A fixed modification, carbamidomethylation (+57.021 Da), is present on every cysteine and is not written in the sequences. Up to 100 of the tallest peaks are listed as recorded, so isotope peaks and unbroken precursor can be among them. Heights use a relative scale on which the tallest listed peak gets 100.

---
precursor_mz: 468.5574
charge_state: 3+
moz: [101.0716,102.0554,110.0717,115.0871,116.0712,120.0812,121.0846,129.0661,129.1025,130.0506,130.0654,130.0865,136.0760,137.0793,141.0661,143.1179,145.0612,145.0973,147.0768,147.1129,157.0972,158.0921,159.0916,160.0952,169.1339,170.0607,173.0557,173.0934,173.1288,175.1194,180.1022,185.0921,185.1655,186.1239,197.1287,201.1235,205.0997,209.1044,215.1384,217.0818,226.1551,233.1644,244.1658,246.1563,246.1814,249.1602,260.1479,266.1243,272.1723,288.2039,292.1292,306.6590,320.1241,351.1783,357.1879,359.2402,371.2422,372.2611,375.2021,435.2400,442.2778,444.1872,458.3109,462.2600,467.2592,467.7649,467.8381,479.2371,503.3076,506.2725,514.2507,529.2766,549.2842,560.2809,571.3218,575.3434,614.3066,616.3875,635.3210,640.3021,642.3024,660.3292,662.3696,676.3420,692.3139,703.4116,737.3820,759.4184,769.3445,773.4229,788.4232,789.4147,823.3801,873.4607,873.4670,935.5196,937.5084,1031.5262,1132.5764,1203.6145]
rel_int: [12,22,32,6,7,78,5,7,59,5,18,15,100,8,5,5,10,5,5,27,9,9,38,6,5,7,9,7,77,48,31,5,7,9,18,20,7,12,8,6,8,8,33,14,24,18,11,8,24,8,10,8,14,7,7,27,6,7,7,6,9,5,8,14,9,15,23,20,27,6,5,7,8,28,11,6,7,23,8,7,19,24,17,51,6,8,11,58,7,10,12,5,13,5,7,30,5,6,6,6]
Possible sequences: {"DGDRPVEEALM[+15.9949]R": "90%"}
Modifications: oxidation on M11 | Formula: C56H94N18O22S | Monoisotopic mass: 1402.6511 Da | Precursor mass error: -0.5 ppm | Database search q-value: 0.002 | From protein: JAB1/MPN/MOV34 metalloenzyme domain-containing protein (Tb03.30P12.280, Q57ZE3) | Residues: 200-211 | Observed mass: 1402.650 Da
Interpreted peaks: 102.0554 is Imm-E | 145.0612 is a2 | 158.0921 is y1-NH3 | 173.0557 is b2 | 175.1194 is y1 | 371.2422 is y3-CH4SO | 435.2400 is y3 | 442.2778 is y4-CH4SO | 444.1872 is b4 | 506.2725 is y4 | 571.3218 is y5-CH4SO | 635.3210 is y5 | 640.3021 is b6 | 769.3445 is b7

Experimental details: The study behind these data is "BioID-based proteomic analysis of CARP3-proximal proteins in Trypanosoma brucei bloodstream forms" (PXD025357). Sample source (organism): Trypanosoma brucei. Sample details: material: cells; time: bloodstream form. The digestion used trypsin. Acquired on Q Exactive. Multiply charged fragments may be listed at their singly charged m/z, since the data were charge-deconvoluted.